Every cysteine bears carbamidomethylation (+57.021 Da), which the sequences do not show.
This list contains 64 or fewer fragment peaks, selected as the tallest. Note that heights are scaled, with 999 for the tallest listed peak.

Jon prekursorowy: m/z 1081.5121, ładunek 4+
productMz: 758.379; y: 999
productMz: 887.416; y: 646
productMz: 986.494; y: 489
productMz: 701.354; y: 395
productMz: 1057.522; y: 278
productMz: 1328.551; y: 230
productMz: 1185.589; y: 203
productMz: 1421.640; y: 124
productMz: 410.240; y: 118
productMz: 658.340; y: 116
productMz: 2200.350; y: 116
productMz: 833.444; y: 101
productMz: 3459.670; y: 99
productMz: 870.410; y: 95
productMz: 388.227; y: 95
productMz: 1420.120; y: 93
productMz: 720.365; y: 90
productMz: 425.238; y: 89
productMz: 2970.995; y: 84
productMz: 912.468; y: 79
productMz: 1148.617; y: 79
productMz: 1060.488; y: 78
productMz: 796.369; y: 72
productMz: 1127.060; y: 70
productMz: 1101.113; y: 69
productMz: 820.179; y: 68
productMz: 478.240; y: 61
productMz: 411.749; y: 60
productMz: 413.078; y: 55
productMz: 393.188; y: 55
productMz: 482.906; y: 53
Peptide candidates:
1. EMQENDASMRDVVFNYLHATAFQGTPLAQAVEGPSENVR isolated at M+1, probability 0.55
Neutral mass: 4322.019 Da (M+1 peak)
Explained peaks: {"388.227": "y(3)", "410.240": "internal PLAQ", "701.354": "y(6)", "758.379": "y(7)", "887.416": "y(8)", "986.494": "y(9)", "1057.522": "y(10)", "1185.589": "y(11)", "1420.120": "b(25)-NH3++"}

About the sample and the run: organism=Homo sapiens. The sample: material: colon mucosa biopsy; clinical group: rheumatoid arthritis, gastrointestinal healthy; method: label-free LC-MS/MS, Q Exactive Plus, positive DDA. The protease used was trypsin. Peptide fragmentation: HCD.